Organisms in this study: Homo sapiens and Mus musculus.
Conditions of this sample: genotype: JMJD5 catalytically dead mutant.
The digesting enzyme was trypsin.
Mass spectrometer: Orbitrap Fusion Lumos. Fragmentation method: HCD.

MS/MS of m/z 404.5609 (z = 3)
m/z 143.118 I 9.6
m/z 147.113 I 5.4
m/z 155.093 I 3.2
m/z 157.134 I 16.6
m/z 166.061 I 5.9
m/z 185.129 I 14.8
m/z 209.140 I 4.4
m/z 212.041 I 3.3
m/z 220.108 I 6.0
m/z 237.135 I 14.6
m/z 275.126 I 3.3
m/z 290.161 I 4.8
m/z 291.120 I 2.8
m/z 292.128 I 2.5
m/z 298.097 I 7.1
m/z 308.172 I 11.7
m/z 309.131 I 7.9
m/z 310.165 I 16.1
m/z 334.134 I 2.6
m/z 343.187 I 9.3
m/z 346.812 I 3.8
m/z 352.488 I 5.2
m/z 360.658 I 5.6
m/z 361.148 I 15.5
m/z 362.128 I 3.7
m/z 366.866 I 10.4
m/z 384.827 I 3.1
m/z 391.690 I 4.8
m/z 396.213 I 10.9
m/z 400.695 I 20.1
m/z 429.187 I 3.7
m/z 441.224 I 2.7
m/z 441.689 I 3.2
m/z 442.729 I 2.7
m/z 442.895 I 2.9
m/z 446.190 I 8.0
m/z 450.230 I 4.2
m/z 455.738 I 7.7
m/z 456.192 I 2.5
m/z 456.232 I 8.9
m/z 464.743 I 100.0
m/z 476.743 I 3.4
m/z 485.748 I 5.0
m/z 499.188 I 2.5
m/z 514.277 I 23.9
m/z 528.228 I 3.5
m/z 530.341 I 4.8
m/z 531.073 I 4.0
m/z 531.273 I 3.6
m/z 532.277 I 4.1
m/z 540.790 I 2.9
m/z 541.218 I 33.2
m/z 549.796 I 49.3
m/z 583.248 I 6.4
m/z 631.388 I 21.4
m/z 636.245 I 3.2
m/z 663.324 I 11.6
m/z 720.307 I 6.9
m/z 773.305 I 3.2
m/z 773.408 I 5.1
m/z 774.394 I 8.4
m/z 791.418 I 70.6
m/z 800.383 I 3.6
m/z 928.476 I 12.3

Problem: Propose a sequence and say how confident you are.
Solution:
- IAVHC[Carbamidomethyl]TVRGAK 99%

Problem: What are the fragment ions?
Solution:
mz,ion
147.113,y1+
530.341,y5+
631.388,y6+
791.418,y7+
396.213,y7++
928.476,y8+
464.743,y8++
310.165,y8+++
514.277,y9++
343.187,y9+++
549.796,y10++
366.866,y10+++
185.129,b2+
773.408,y7-H2O+
774.394,y7-NH3+
455.738,y8-H2O++
456.232,y8-NH3++
540.790,y10-H2O++
157.134,a2+
209.140,int(VH-CO)
237.135,int(VH)
298.097,int(HC[Carbamidomethyl])
308.172,int(AVH)